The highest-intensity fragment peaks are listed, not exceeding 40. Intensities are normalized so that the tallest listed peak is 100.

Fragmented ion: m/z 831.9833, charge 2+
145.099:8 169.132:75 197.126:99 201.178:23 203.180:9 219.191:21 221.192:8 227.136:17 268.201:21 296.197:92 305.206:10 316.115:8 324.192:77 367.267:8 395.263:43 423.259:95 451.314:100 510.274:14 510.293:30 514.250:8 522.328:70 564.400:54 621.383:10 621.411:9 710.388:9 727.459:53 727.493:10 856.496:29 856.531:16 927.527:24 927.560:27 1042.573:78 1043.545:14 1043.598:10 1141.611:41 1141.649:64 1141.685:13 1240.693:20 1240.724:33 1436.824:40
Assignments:
- 451.314: y1
- 564.400: y2
- 727.459: y3
- 856.496: y4
- 927.560: y5
- 1042.573: y6
- 1141.649: y7
- 1240.724: y8
- 1436.824: y10
- 227.136: b2
- 324.192: b3
- 423.259: b4
- 522.328: b5
- 296.197: a3
- 395.263: a4
- 169.132: PV-CO internal
- 197.126: PV internal
- 316.115: DAE internal
- 510.293: PVVVD internal
Sequences that fit:
* (ac)-ALPVVVDAEYLK(itraq8) [very high]
Molecular formula: C71[13C]7H127N16[15N]O22; Calculated mass: 1661.9547 Da; Share of listed intensity explained: 78%; Bond coverage: 10 of 11

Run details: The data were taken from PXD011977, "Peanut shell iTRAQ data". Material from Arachis hypogaea was analysed. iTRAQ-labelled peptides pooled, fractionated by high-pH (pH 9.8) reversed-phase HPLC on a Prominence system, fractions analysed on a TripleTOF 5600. The sample: run type: fraction series; material: shell; extract: high-pH reversed-phase peptide fraction; itraq channels: mixed treatment conditions. Protease for the digest: trypsin. Instrument used: TripleTOF 5600.